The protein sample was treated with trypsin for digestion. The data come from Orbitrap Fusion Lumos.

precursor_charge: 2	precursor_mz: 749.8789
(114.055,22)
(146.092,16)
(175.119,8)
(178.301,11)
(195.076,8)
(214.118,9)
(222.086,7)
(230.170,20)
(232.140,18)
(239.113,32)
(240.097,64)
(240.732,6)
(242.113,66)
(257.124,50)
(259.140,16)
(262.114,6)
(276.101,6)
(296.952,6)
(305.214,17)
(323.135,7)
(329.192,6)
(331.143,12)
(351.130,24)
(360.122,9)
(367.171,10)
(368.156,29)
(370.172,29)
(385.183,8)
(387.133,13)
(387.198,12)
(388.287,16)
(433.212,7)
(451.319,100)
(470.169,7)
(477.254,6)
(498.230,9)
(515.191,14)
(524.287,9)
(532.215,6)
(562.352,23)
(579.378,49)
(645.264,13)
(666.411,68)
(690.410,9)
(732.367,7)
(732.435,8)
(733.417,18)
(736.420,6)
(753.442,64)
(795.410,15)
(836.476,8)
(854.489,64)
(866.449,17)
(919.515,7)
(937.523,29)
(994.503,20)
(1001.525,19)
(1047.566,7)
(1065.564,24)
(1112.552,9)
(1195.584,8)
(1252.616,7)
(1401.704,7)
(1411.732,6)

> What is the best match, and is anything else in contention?
[+42.0106]-AQQQM[+15.9949]TSSQK[+304.2071] (confidence 99%)

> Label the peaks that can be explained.
451.319  y1
579.378  y2
666.411  y3
753.442  y4
854.489  y5
1001.525  y6
114.055  b1
242.113  b2
370.172  b3
498.230  b4
645.264  b5
562.352  y2-NH3
736.420  y4-NH3
836.476  y5-H2O
937.523  y6-CH4SO
1112.552  y7-NH3
214.118  a2
257.124  internal QQ
276.101  internal QM[+15.9949]
385.183  internal QQQ
532.215  internal QQQM[+15.9949]
305.214  intact tag

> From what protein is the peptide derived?
Ubiquitin-conjugating enzyme E2 R2 (Ube2r2, Q6ZWZ2), residues 2 to 11.

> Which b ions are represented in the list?
b1, b2, b3, b4 and b5.